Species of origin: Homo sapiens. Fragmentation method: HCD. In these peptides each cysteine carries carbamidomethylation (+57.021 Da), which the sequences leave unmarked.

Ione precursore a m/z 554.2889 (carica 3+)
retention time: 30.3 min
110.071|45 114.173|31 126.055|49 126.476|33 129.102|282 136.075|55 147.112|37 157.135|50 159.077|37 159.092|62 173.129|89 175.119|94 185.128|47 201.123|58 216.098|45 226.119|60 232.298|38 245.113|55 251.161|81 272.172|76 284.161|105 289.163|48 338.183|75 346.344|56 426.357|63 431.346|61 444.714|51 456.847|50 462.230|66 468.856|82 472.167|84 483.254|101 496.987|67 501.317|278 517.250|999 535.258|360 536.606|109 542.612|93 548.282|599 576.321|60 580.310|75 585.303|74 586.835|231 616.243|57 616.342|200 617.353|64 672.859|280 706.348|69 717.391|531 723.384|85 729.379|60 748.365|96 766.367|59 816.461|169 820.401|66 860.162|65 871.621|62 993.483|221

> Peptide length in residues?
15 amino acid residues.

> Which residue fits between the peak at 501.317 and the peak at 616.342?
The interval measures 115.025 and matches aspartate (D), residue mass 115.027.

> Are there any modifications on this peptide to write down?
None to report.

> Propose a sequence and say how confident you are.
QSTGDIDKVTDTKPR, 0.99

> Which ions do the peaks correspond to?
175.119: y(1) | 216.098: b(2) | 251.161: y(4)(2+) | 272.172: y(2) | 472.167: b(5)-17 | 501.317: y(4) | 548.282: p-18(3+) | 586.835: y(10)(2+) | 616.342: y(5) | 672.859: y(12)(2+) | 717.391: y(6) | 723.384: y(13)(2+) | 816.461: y(7)

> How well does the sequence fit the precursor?
Taking 554.2882 as the calculated m/z, the error equals +1.3 ppm.

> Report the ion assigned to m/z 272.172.
Assignment for m/z 272.172: y(2), i.e. the last 2 residues (PR), charge 1+.

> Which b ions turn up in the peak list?
b2.